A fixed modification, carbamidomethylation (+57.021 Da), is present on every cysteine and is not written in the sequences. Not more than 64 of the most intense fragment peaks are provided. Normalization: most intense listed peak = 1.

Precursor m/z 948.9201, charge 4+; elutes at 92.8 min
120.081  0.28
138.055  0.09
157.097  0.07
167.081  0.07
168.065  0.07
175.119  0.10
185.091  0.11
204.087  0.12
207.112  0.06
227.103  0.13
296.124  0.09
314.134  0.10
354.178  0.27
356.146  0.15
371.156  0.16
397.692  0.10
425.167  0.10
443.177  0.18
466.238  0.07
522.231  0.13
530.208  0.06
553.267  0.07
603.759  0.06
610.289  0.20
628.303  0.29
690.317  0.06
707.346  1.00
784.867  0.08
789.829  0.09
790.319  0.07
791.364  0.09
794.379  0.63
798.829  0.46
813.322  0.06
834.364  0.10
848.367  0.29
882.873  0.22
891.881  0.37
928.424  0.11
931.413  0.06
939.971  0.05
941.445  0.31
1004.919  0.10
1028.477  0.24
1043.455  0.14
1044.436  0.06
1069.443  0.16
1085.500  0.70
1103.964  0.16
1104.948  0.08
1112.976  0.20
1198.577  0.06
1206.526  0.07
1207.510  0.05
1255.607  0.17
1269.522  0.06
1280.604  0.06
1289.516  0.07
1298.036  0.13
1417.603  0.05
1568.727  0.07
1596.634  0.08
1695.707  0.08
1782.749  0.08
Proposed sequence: LRNEDYHDYSSTDVSPEESPSEGLGSFSPGSYQR (near certain)
Chemical formula: C161H234N44O63
Calculated mass: 3791.6459 Da
Error: +1.4 ppm
Backbone bonds with an ion: 22 of 33
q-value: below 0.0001
Protein match: Proton-coupled amino acid transporter 1 (Slc36a1, Q8K4D3)
Species: Mus musculus
Neutral mass: 3791.651 Da
Stretches of unproven order: L1-D5, S10-D13, P16-E17, P20-E22, Y32-Q33
Ion assignments: y6 (707.346), y10 (1085.500), y7 (794.379), b13²⁺ (798.829), b15²⁺ (891.881), y8 (941.445), b5 (628.303), b14²⁺ (848.367), imm(F) (120.081), y6²⁺ (354.178), y9 (1028.477), b15-H2O²⁺ (882.873), b19²⁺ (1112.976), y5 (610.289), internal SPEE (443.177), y12 (1255.607), b18²⁺ (1069.443), b19-H2O²⁺ (1103.964), internal PSEG (371.156), internal PEE (356.146), b8 (1043.455), b8²⁺ (522.231), b23²⁺ (1298.036), internal PE (227.103), b7 (928.424), internal SP (185.091), b17²⁺ (1004.919), internal SPE (314.134), y7²⁺ (397.692), y1 (175.119), b13-H2O²⁺ (789.829), internal SPE-H2O (296.124), b6 (791.364), b14 (1695.707), b13 (1596.634), y15²⁺ (784.867), b15 (1782.749), y4 (553.267), b9 (1206.526), y15 (1568.727), b23-NH3²⁺ (1289.516), internal SP-CO (157.097), b13-NH3²⁺ (790.319), y3 (466.238), internal SP-H2O (167.081), y6-NH3 (690.317), y11 (1198.577), b16-H2O²⁺ (931.413), b9²⁺ (603.759), b22²⁺ (1269.522), b26-H2O²⁺ (1417.603)

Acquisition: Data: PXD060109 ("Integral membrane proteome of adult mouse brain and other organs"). This sample is of Mus musculus origin. The sample: genotype: wild type; material: spleen; extract: integral membrane fraction (carbonate-extracted); time: adult. The digesting enzyme was trypsin.